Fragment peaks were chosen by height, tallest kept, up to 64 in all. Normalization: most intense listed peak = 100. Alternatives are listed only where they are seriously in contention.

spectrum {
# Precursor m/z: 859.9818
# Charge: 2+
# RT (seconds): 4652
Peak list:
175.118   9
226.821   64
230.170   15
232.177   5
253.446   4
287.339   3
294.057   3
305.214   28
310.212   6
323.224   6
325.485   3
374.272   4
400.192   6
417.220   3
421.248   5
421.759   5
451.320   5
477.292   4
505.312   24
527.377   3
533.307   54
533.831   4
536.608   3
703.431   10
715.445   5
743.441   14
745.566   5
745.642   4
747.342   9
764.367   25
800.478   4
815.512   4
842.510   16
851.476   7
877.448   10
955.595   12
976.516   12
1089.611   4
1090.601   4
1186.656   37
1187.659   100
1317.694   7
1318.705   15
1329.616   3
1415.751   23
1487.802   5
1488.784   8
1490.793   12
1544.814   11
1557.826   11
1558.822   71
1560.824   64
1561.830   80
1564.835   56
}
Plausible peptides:
1. (tmtpro)-PMPIVIPSYNGAR [99%]
Mods: a TMTpro tag on the N-terminus | Theoretical neutral mass: 1717.9510 Da | Matched intensity: 32% | Bonds covered: 8 of 12 | Precursor neutral mass: 1717.949 Da | Order not shown by the fragments: P7-Y9, N10-A12
Matched peaks:
175.118 → y1
305.214 → intact tag
310.212 → internal-PIV
374.272 → a1
400.192 → y4-NH3
417.220 → y4
505.312 → a2
533.307 → b2
715.445 → a4
743.441 → b4
747.342 → y7-NH3
764.367 → y7
842.510 → b5
851.476 → parent-NH3²⁺
877.448 → y8
955.595 → b6
976.516 → y9
1089.611 → y10
1186.656 → y11
1317.694 → y12

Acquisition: Proteolysis: trypsin. Mass spectrometer: Orbitrap Fusion Lumos.